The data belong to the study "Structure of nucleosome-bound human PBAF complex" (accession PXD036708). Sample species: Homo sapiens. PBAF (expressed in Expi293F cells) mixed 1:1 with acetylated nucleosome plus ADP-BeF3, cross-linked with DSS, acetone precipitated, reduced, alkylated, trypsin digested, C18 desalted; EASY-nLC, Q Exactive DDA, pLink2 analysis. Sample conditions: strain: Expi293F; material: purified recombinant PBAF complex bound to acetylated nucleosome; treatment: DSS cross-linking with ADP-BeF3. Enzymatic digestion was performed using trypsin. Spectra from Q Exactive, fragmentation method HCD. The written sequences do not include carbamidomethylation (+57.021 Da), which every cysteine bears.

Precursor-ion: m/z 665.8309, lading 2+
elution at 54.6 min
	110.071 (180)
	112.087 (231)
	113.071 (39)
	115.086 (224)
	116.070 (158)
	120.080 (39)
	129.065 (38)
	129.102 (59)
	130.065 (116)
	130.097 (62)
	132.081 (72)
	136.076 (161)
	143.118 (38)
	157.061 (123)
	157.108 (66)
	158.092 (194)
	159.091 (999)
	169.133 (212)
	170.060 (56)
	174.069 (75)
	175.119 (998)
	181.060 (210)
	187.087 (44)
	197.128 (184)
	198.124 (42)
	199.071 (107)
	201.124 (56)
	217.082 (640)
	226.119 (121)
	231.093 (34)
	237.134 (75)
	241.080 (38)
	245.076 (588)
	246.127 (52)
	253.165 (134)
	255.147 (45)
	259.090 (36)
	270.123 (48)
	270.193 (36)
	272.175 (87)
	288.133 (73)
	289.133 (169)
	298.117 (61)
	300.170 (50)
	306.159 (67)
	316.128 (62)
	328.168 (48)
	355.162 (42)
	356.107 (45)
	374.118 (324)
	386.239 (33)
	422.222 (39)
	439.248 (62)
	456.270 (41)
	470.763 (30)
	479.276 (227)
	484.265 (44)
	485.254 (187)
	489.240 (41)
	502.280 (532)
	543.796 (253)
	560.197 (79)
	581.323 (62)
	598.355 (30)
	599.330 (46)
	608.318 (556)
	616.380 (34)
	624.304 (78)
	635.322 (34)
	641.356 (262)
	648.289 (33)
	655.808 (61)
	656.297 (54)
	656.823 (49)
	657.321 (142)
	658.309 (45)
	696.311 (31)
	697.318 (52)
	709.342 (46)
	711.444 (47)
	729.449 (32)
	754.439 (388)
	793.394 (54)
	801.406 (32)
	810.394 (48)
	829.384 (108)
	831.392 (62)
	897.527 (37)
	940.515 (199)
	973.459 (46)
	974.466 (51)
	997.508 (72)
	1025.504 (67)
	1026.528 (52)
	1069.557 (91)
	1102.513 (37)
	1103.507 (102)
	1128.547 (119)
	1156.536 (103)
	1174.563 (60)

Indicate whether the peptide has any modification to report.
No reportable modification.

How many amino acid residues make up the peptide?
It contains 10 residues.

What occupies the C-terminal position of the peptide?
Arginine, written R.

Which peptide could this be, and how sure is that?
DEEWLRPVMR
Confidence in the match: 99%

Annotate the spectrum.
112.087 imm R-NH3
157.108 y1-H2O
158.092 y1-NH3
159.091 imm W
169.133 int. PV-CO
175.119 y1
197.128 int. PV
217.082 a2
241.080 int. EE-H2O
245.076 b2
259.090 int. EE
270.193 int. LR
272.175 int. WL-CO
288.133 int. EW-CO
289.133 y2-NH3
298.117 int. EW-H2O
300.170 int. WL
306.159 y2
316.128 int. EW
328.168 int. PVM
356.107 b3-H2O
374.118 b3
386.239 y6++
456.270 int. WLR
470.763 y7-NH3++
479.276 y7++
485.254 y4-NH3
502.280 y4
543.796 y8++
560.197 b4
608.318 y9++
641.356 y5-NH3
656.823 prec-H2O++
657.321 prec-NH3++
754.439 y6-NH3
829.384 b6
940.515 y7-NH3
997.508 a8
1025.504 b8
1069.557 y8-NH3
1128.547 a9
1156.536 b9

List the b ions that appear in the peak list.
b2, b3, b4, b6, b8 and b9.

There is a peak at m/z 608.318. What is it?
That's y9++ at m/z 608.318, in other words the last 9 residues (EEWLRPVMR), charge 2+.

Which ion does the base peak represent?
m/z 159.091 is due to imm W, that is, the immonium ion of tryptophan.

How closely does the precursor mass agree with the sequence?
The calculated value is m/z 665.8323, and the resulting error is -2.0 ppm.